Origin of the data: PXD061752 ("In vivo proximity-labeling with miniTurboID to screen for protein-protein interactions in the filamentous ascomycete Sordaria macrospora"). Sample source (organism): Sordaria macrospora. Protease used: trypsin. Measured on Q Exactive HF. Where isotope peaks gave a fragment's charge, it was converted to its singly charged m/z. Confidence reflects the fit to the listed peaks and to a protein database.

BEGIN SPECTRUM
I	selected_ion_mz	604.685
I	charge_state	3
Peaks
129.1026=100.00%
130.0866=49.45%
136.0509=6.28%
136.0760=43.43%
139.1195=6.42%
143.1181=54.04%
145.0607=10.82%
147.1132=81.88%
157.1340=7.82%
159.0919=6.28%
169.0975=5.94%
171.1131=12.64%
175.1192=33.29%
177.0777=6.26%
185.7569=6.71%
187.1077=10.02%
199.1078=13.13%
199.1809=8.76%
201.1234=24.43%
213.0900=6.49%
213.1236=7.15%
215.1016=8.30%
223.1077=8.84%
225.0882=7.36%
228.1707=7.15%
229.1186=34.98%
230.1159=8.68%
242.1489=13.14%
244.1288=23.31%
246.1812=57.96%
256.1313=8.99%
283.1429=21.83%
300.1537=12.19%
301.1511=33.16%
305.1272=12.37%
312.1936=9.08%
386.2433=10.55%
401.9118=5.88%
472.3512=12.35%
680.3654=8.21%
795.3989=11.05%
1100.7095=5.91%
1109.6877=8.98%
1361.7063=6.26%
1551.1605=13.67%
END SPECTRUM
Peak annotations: y1-H2O (129.1026); y1-NH3 (130.0866); b2 (145.0607); y1 (147.1132); y2-H2O (228.1707); int(GIA) (242.1489); b3 (244.1288); y2 (246.1812); b4-H2O (283.1429); b4 (301.1511); y4 (472.3512)
Peptide matches:
- SGVGIAAM[+15.9949]GVLRPDLIVK (prob. 0.90)
Monoisotopic mass: 1811.0339 Da; Source protein: V-type proton ATPase proteolipid subunit (SMACR_04022, A0A8S8ZSN7); Organism: Sordaria macrospora